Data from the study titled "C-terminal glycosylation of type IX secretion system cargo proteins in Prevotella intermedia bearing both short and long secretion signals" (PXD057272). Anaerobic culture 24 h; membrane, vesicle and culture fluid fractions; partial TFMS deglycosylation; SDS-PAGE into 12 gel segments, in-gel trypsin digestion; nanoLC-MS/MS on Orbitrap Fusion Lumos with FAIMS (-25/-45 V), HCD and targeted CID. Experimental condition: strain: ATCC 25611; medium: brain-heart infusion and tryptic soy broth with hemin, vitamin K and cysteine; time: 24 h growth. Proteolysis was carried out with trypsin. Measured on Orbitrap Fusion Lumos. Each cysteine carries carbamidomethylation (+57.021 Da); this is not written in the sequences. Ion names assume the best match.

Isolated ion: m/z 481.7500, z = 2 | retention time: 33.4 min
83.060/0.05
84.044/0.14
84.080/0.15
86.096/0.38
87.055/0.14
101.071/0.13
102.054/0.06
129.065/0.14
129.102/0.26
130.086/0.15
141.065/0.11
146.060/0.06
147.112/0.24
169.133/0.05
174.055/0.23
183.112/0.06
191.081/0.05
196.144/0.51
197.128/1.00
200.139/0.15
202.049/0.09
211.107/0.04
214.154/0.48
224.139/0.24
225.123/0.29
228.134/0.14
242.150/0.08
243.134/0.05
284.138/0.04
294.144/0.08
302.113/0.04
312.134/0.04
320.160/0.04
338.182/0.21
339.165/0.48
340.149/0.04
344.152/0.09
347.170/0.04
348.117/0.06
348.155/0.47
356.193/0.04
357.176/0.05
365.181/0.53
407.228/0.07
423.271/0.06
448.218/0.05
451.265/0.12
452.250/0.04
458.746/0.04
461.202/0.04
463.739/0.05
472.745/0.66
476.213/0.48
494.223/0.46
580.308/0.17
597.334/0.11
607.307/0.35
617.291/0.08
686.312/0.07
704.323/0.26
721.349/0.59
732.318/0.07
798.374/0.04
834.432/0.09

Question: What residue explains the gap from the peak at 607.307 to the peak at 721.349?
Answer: A difference of 114.042 is observed; it matches asparagine (N), residue mass 114.043.

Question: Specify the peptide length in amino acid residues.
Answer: Its length is 7 residues.

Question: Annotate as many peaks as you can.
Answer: 147.112 (y_1), 365.181 (y_2), 494.223 (y_3), 607.307 (y_4), 721.349 (y_5), 834.432 (y_6), 242.150 (b_2), 356.193 (b_3), 129.102 (y_1-H2O), 130.086 (y_1-NH3), 347.170 (y_2-H2O), 348.155 (y_2-NH3), 476.213 (y_3-H2O), 704.323 (y_5-NH3), 224.139 (b_2-H2O), 225.123 (b_2-NH3), 338.182 (b_3-H2O), 339.165 (b_3-NH3), 451.265 (b_4-H2O), 452.250 (b_4-NH3), 580.308 (b_5-H2O), 798.374 (b_6-H2O), 101.071 (a_1), 214.154 (a_2), 472.745 (precursor-H2O^2+), 200.139 (int. LN-CO), 228.134 (int. LN), 243.134 (int. LE), 348.117 (int. EW[Dioxidation]), 357.176 (int. NLE), 461.202 (int. LEW[Dioxidation]), 84.044 (E-H2O immonium), 84.080 (K-NH3 immonium), 86.096 (L/I immonium), 87.055 (N immonium), 102.054 (E immonium)

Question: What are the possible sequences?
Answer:
* QLNLEW[Dioxidation]K	0.90